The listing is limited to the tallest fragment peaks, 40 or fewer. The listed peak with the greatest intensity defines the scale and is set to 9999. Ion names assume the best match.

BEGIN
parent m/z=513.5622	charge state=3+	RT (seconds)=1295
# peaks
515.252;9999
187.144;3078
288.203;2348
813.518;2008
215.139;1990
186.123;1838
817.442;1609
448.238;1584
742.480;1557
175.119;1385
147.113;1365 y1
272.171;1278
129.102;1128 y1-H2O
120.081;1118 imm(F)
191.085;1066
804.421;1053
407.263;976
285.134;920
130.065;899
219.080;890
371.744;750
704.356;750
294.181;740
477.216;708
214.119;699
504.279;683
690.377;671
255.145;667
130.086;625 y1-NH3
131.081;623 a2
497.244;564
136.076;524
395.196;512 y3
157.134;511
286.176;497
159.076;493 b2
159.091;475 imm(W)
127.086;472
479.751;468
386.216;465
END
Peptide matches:
* GTFHWSGNEQM[+15.9949]TK (very likely, 90%)
PTMs: oxidation on M11
Mass error: +1.8 ppm
Intensity explained: 13%
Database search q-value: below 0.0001
Protein match: Methionine adenosyltransferase 2 subunit beta (MAT2B, Q9NZL9)
Location: 246-258
Taxon: Homo sapiens
Order taken from the database: G1-T2, F3-Q10, M11-T12

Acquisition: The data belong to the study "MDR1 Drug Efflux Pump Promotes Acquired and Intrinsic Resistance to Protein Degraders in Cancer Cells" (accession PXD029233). Sample species: Homo sapiens. Sample conditions: strain: SUM159; material: cancer cells; resistance: MZ1-resistant; extract: total proteome. The protease here was trypsin. Fragmentation: HCD.